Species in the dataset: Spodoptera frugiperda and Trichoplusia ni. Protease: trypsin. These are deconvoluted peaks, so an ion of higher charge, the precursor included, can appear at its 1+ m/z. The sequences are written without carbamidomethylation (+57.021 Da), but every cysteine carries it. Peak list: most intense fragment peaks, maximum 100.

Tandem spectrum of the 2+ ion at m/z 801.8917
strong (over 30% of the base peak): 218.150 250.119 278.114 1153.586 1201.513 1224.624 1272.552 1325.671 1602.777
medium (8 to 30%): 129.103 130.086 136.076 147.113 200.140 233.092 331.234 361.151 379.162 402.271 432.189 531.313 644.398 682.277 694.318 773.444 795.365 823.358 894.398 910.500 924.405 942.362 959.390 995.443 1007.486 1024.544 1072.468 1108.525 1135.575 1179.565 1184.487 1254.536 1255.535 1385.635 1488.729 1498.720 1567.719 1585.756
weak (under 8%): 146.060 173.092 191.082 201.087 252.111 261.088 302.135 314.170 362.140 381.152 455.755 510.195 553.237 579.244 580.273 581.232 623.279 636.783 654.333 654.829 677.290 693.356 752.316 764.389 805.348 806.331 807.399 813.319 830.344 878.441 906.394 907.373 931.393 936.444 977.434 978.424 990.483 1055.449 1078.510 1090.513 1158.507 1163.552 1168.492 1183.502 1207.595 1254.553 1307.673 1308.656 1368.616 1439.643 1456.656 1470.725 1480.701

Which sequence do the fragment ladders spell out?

Precursor m/z = 801.8917, charge = 2+, neutral mass = 1601.769 Da.

The y-ion series, read from the C-terminus, with a start of 19.018 (water plus a proton):
y1 147.113: +128.095 = K
y2 218.150: +71.037 = A
y3 331.234: +113.084 = L/I
y4 402.271: +71.037 = A
y5 531.313: +129.042 = E
y6 644.398: +113.085 = L/I
y7 773.444: +129.046 = E
y8 910.500: +137.056 = H
y9 1024.544: +114.044 = N
y10 1153.586: +129.042 = E
y11 1224.624: +71.038 = A
y12 1325.671: +101.047 = T
y13 1488.729: +163.058 = Y
Interval from the last y ion to the full peptide (MH+): 114.05 = N

With a proton (1.007) as the starting point, the b ladder from the N-terminus reads:
b2 278.114: +277.107 = a gap that could be N + Y
b3 379.162: +101.048 = T
b5 579.244: +200.082 = a gap that could be A + E
b7 830.344: +251.100 = a gap that could be H + N
b8 959.390: +129.046 = E
b9 1072.468: +113.078 = L/I
b10 1201.513: +129.045 = E
b11 1272.552: +71.039 = A
b12 1385.635: +113.083 = L/I
Last b -> MH+ - H2O (whole peptide): 199.13 = a gap that could be A + K

Spectrum assigned to NYTAENHELEALAK (calc. 1601.769 Da). The steps do not tell L from I, so the letters chosen there are not shown by the ladders.

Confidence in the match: 99%
Ion assignments:
y(1)-18 129.103
y(1)-17 130.086
imm(Y) 136.076
y(1) 147.113
internal TA 173.092
y(2)-18 200.140
internal AE 201.087
y(2) 218.150
a(2) 250.119
internal NH 252.111
b(2)-17 261.088
b(2) 278.114
internal TAE 302.135
internal LEA 314.170
y(3) 331.234
b(3)-18 361.151
b(3) 379.162
internal ENH 381.152
y(4) 402.271
b(4)-18 432.189
y(8)^2 455.755
internal ENHE 510.195
y(5) 531.313
b(5) 579.244
b(11)^2 636.783
y(6) 644.398
y(12)-18^2 654.333
y(12)-17^2 654.829
y(7) 773.444
b(7)-17 813.319
b(7) 830.344
y(8) 910.500
a(8) 931.393
b(8)-17 942.362
b(8) 959.390
y(9) 1024.544
b(9)-17 1055.449
b(9) 1072.468
y(10)-18 1135.575
y(10) 1153.586
b(10)-18 1183.502
b(10)-17 1184.487
b(10) 1201.513
y(11)-17 1207.595
y(11) 1224.624
b(11)-18 1254.536
b(11)-17 1255.535
b(11) 1272.552
y(12)-18 1307.673
y(12)-17 1308.656
y(12) 1325.671
b(12)-17 1368.616
b(12) 1385.635
b(13)-17 1439.643
y(13)-18 1470.725
y(13) 1488.729
parent 1602.777